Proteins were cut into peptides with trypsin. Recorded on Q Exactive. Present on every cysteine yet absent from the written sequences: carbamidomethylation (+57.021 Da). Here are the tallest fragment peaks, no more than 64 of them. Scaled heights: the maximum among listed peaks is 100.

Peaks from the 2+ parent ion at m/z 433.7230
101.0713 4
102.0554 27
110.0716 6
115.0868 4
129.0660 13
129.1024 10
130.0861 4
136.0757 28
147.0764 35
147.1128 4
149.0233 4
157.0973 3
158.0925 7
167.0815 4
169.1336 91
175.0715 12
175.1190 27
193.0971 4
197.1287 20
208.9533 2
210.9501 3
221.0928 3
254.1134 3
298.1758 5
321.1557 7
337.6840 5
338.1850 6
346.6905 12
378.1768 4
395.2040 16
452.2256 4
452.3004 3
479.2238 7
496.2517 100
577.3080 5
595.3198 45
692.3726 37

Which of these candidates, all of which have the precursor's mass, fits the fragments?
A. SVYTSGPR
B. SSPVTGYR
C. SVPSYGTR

Choice B, SSPVTGYR. Ion types: b and y; matched: 1 for A, 8 for B and 2 for C.

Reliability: high
Identified fragments:
immonium Y 136.0757
a2 147.0764
y1-NH3 158.0925
internal-PV-CO 169.1336
b2 175.0715
y1 175.1190
internal-GY-CO 193.0971
internal-PV 197.1287
internal-GY 221.0928
b3-H2O 254.1134
internal-PVT 298.1758
y2-NH3 321.1557
y6-H2O^2 337.6840
y2 338.1850
y6^2 346.6905
y3-NH3 378.1768
y3 395.2040
y4-NH3 479.2238
y4 496.2517
y5-H2O 577.3080
y5 595.3198
y6 692.3726